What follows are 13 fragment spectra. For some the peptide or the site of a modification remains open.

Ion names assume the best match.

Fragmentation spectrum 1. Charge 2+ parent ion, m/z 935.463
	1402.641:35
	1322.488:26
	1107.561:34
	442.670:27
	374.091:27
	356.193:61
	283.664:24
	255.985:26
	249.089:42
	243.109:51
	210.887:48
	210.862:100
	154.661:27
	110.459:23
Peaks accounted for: y(9)+ 1107.56 | b(2)+ +QN 243.11 | b(3)+ +I 356.19
Matches:
1. QNIIYMPVQNPFYDK (prob. 0.60)
2. none of these (prob. 0.40)

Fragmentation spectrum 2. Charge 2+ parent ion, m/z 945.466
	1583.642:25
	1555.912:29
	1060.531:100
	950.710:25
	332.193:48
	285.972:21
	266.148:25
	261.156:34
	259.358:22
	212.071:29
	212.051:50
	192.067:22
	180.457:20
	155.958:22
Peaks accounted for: y(2)+ +NK 261.16 | y(3)+ +A 332.19 | y(10)+ 1060.53
Matches:
1. LSTDLDNAAATWEAVANK (prob. 0.60)
2. none of these (prob. 0.40)

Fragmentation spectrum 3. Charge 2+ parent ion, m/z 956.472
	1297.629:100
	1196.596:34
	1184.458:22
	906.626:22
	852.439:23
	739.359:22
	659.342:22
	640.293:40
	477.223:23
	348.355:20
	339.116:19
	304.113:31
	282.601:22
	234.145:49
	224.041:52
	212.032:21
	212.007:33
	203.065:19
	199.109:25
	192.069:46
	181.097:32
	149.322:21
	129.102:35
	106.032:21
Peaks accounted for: y(2)+ +SK 234.15 | y(4)+ +NE 477.22 | y(5)+ +Y 640.29 | y(6)+ +V 739.36 | y(7)+ +I 852.44 | y(10)+ +C[+71.0371]GI 1196.60 | y(11)+ +T 1297.63 | b(2)+ +SD 203.07 | b(3)+ +T 304.11 | y(1)-H2O+ 129.10
Matches:
1. SDTPTITC[+71.0371]GIIVYNESK (prob. 0.90)

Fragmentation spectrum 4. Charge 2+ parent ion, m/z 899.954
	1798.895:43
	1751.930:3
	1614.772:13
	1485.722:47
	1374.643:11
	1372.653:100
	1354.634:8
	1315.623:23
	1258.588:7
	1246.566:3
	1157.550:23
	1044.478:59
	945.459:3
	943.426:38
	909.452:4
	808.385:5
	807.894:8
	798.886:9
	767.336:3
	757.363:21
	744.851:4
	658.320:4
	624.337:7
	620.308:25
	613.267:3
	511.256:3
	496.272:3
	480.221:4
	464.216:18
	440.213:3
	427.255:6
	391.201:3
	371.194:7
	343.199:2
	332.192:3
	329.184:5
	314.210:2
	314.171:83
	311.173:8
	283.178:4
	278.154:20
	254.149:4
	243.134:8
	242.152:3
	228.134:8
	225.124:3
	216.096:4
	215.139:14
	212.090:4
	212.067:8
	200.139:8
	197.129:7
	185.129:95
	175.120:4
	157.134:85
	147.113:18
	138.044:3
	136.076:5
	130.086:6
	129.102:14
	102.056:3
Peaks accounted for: y(1)+ +K 147.11 | y(2)+ +M 278.15 | y(4)+ +GE 464.22 | y(6)+ +GV 620.31 | y(7)+ +H 757.36 | y(9)+ +GE 943.43 | y(10)+ +T 1044.48 | y(11)+ +I 1157.55 | y(12)+ +T 1258.59 | y(13)+ +G 1315.62 | y(13)++ 658.32 | y(14)+ +G 1372.65 | y(15)+ +L 1485.72 | y(16)+ +E 1614.77 | y(16)++ 807.89 | b(2)+ +AI 185.13 | b(3)+ +E 314.17 | b(4)+ +L 427.26 | y(1)-H2O+ 129.10 | y(1)-NH3+ 130.09 | y(14)-H2O+ 1354.63 | y(16)-H2O++ 798.89 | b(7)-H2O+ 624.34 | a(2)+ 157.13 | prec+ 1798.90 | int TI-H2O 197.13 | int TI 215.14 | int GGT 216.10 | int IE-H2O 225.12 | int LGG 228.13 | int IE 243.13 | int LGGT 329.18 | imm(E) 102.06
Matches:
1. AIELGGTITGEHGVGEMK (prob. 0.99)

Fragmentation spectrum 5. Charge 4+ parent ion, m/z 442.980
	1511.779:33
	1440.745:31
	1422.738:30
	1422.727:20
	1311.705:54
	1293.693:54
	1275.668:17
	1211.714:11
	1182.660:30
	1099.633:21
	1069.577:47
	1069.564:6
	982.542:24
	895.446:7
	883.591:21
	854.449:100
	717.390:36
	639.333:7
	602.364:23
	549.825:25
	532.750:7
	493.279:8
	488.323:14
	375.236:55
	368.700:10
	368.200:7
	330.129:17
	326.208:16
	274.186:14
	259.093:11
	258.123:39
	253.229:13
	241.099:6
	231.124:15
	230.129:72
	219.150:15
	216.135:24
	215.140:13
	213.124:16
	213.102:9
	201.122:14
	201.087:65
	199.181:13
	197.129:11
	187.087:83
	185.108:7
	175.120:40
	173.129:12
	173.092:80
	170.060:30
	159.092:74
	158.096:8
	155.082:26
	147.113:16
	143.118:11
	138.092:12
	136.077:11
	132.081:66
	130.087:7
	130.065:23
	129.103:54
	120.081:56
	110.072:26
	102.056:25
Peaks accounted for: y(1)+ +R 175.12 | y(2)+ +V 274.19 | y(3)+ +T 375.24 | y(4)+ +I 488.32 | y(5)+ +N 602.36 | y(6)+ +D 717.39 | y(7)+ +H 854.45 | y(8)+ +K 982.54 | y(9)+ +S 1069.58 | y(10)+ +L 1182.66 | y(11)+ +E 1311.71 | y(12)+ +E 1440.75 | y(13)+ +A 1511.78 | b(2)+ +AW 258.12 | y(11)-H2O+ 1293.69 | y(12)-H2O+ 1422.74 | a(2)+ 230.13 | int AE-CO 173.09 | int LS-CO 173.13 | int IT-H2O 197.13 | int AE 201.09 | int LS 201.12 | int IT 215.14 | int SK 216.14 | int EE 259.09 | int AEE 330.13 | imm(E) 102.06 | imm(H) 110.07 | imm(W) 159.09
Matches:
1. AWAEELSKHDNITVR (prob. 0.99)

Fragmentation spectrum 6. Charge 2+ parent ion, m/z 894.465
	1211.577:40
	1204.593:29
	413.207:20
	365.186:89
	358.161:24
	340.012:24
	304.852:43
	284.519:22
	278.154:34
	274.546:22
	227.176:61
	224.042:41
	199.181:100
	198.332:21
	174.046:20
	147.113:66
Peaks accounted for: y(1)+ +K 147.11 | y(2)+ +M 278.15 | y(3)+ +S 365.19 | b(2)+ +IL 227.18 | a(2)+ 199.18 | int LED 358.16
Matches:
1. ILEDLDFHDIIVSMK (prob. 0.90)

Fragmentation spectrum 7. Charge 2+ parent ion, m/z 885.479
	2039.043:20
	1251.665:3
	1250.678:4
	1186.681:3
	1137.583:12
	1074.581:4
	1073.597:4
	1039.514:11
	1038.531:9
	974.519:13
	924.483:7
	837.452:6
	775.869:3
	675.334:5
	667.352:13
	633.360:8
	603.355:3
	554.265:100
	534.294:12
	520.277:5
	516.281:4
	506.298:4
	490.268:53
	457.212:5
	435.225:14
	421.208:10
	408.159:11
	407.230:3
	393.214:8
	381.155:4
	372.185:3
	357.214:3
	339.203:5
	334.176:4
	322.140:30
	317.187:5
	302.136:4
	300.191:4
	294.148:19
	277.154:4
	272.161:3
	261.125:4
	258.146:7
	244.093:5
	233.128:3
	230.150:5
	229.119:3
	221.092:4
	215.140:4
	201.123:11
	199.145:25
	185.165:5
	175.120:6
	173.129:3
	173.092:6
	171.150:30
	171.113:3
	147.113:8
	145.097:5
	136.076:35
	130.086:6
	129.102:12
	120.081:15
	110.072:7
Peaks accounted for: y(1)+ +K 147.11 | y(2)+ +M[Oxidation] 294.15 | y(3)+ +Y 457.21 | y(4)+ +P 554.27 | y(5)+ +L 667.35 | y(7)+ +GL 837.45 | y(8)+ +S 924.48 | y(9)+ +N 1038.53 | y(10)+ +V 1137.58 | y(11)+ +L 1250.68 | b(2)+ +VV 199.15 | b(3)+ +T 300.19 | b(4)+ +G 357.21 | b(5)+ +Y 520.28 | b(6)+ +L 633.36 | y(1)-H2O+ 129.10 | y(1)-NH3+ 130.09 | y(2)-CH4SO+ 230.15 | y(3)-CH4SO+ 393.21 | y(4)-CH4SO+ 490.27 | y(5)-CH4SO+ 603.36 | y(10)-CH4SO+ 1073.60 | y(11)-CH4SO+ 1186.68 | b(4)-H2O+ 339.20 | a(2)+ 171.15 | int GL 171.11 | int VT-CO 173.13 | int VT 201.12 | int GY 221.09 | int PY-CO 233.13 | int VTG 258.15 | int PY 261.13 | int YL 277.15 | int TGY 322.14 | int GYL 334.18 | int NSGL 372.19 | int PYM[Oxidation] 408.16 | int VTGY 421.21 | int TGYL 435.23 | imm(Y) 136.08
Matches:
1. VVTGYLVNSGLLPYM[Oxidation]K (prob. 0.99)

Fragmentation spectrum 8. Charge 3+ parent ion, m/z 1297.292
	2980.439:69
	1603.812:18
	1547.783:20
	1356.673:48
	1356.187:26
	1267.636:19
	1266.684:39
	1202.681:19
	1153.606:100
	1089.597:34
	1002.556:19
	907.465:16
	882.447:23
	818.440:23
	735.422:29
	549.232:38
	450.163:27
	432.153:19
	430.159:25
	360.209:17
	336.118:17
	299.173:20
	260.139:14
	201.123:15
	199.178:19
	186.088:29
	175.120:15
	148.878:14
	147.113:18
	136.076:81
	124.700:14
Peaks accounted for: y(1)+ +K 147.11 | y(7)+ 882.45 | y(10)+ +SAI 1153.61 | y(11)+ +L 1266.68 | b(3)+ +DGY 336.12 | b(4)+ +N 450.16 | b(5)+ +V 549.23 | y(10)-CH4SO+ 1089.60 | y(11)-CH4SO+ 1202.68 | b(4)-H2O+ 432.15 | int LS 201.12 | imm(Y) 136.08
Matches:
1. DGYNVGGEQSGHLIFLDYNTTGDGLLSAIM[Oxidation]LM[Oxidation]NTLK (prob. 0.60)
2. none of these (prob. 0.40)

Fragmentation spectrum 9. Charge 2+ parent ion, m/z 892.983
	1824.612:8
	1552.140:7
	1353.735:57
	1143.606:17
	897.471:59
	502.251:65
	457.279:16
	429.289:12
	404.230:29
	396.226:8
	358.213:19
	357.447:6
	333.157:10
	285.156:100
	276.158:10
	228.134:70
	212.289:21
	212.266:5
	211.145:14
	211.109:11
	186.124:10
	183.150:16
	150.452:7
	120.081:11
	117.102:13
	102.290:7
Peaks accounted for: y(2)+ +EK 276.16 | y(4)+ +PE 502.25 | y(8)+ 897.47 | y(10)+ +FV 1143.61 | y(12)+ +PI 1353.74 | b(2)+ +VQ 228.13 | b(3)+ +G 285.16 | b(2)-NH3+ 211.11 | int PI-CO 183.15 | int PI 211.15 | int QGF 333.16 | int FPI 358.21 | int PNAL 396.23 | int PIFV 457.28 | imm(F) 120.08
Matches:
1. VQGFPIFVPNALPEEK (prob. 0.90)

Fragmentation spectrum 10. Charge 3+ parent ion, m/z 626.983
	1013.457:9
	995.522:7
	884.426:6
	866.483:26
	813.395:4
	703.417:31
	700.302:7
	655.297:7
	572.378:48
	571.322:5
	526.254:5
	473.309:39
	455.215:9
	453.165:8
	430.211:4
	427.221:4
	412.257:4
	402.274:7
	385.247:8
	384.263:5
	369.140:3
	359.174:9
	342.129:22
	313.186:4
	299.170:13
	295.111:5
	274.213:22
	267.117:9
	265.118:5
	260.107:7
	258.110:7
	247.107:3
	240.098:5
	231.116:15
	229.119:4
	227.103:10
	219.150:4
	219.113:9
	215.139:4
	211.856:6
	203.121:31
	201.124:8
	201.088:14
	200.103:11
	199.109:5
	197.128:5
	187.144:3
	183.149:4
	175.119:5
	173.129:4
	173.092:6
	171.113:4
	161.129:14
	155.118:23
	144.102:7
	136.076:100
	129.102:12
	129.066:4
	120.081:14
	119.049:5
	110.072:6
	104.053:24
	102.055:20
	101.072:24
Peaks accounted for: y(7)+ 866.48 | y(8)+ +E 995.52 | b(2)+ +EA 201.09 | b(3)+ +G 258.11 | b(9)+ 813.40 | b(10)+ +A 884.43 | y(1)-H2O+ 129.10 | b(3)-H2O+ 240.10 | a(1)+ 102.06 | a(2)+ 173.09 | imm(M) 104.05 | imm(F) 120.08
Matches:
1. EAGGAERAAAEIEAFMKK (prob. 0.90)

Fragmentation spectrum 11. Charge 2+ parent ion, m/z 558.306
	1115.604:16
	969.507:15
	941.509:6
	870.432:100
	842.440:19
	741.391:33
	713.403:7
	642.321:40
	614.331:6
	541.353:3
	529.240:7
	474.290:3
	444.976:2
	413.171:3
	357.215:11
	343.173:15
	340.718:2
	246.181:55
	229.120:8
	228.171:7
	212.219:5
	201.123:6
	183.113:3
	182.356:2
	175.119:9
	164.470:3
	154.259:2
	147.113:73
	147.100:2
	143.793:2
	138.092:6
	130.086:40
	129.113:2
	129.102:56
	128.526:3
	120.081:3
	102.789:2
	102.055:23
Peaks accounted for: y(1)+ +K 147.11 | y(2)+ +V 246.18 | y(4)+ +VE 474.29 | b(3)+ +RAD 343.17 | b(5)+ +EG 529.24 | b(6)+ +I 642.32 | b(7)+ +V 741.39 | b(8)+ +E 870.43 | b(9)+ +V 969.51 | y(1)-H2O+ 129.10 | y(1)-NH3+ 130.09 | y(2)-H2O+ 228.17 | y(3)-H2O+ 357.22 | a(1)+ 129.11 | a(6)+ 614.33 | a(8)+ 842.44 | a(9)+ 941.51 | prec+ 1115.60 | int VE-CO 201.12 | int VE 229.12 | imm(E) 102.06
Matches:
1. RADEGIVEVK (prob. 0.99)

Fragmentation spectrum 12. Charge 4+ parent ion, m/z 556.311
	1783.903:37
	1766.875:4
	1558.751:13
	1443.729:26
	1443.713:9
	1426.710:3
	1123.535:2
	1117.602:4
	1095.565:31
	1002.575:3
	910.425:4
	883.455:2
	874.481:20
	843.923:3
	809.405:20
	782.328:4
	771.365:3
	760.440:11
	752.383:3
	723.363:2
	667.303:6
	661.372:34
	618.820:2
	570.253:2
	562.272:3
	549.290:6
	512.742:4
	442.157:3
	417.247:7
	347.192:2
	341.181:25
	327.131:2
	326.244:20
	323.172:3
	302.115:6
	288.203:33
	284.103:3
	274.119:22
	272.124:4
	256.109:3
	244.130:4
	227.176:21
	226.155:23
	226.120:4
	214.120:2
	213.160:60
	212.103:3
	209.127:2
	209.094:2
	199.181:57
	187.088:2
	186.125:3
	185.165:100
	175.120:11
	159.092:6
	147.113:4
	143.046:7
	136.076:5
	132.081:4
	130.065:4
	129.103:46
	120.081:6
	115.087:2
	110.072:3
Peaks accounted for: y(1)+ +R 175.12 | y(2)+ +I 288.20 | y(3)+ +E 417.25 | y(3)++ 209.13 | y(5)+ +IM 661.37 | y(6)+ +V 760.44 | y(7)+ +N 874.48 | y(8)+ +K 1002.58 | y(9)+ +D 1117.60 | y(12)+ +PND 1443.73 | y(13)+ +D 1558.75 | y(14)++ +K 843.92 | y(15)+ +P 1783.90 | b(2)+ +VL 213.16 | b(3)+ +L 326.24 | y(12)-NH3+ 1426.71 | y(13)-NH3++ 771.37 | y(15)-NH3+ 1766.88 | y(15)-H2O++ 883.46 | a(2)+ 185.17 | int NV-CO 186.13 | int LL-CO 199.18 | int PN 212.10 | int NV 214.12 | int PK 226.16 | int LL 227.18 | int KD 244.13 | int DPN 327.13 | int PKD 341.18 | int DPND 442.16 | int PNDDK 570.25 | int PKDPND 667.30
Matches:
1. VLLIPKDPNDDKNVIMEIR (prob. 0.99)

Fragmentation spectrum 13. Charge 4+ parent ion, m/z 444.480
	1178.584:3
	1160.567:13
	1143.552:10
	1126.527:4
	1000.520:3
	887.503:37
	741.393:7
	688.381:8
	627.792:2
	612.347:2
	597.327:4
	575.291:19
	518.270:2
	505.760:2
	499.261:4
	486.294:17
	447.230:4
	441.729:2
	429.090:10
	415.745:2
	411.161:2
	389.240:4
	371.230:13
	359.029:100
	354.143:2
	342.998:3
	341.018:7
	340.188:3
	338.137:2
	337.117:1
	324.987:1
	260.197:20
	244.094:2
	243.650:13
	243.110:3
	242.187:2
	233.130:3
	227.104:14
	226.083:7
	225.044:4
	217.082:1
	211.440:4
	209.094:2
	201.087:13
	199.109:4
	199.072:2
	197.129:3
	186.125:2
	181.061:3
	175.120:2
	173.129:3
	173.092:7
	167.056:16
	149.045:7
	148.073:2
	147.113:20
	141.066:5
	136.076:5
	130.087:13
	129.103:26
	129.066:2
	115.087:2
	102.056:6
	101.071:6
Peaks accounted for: y(1)+ +K 147.11 | y(2)+ +I 260.20 | y(3)+ +E 389.24 | y(4)+ +P 486.29 | y(4)++ 243.65 | b(2)+ +EN 244.09 | y(1)-H2O+ 129.10 | y(1)-NH3+ 130.09 | y(2)-H2O+ 242.19 | y(3)-H2O+ 371.23 | y(5)-NH3+ 597.33 | b(2)-H2O+ 226.08 | b(3)-H2O+ 354.14 | b(4)-H2O+ 411.16 | b(10)-H2O+ 1143.55 | a(1)+ 102.06 | int PEI 340.19 | imm(Q) 101.07 | imm(Y) 136.08
Matches:
1. ENQGKKPYTDQPEIK (prob. 0.90)

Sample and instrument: The sample under study is from Bacillus subtilis subsp. subtilis str. 168. The enzyme used for digestion was trypsin. The mass spectrometer was Q Exactive.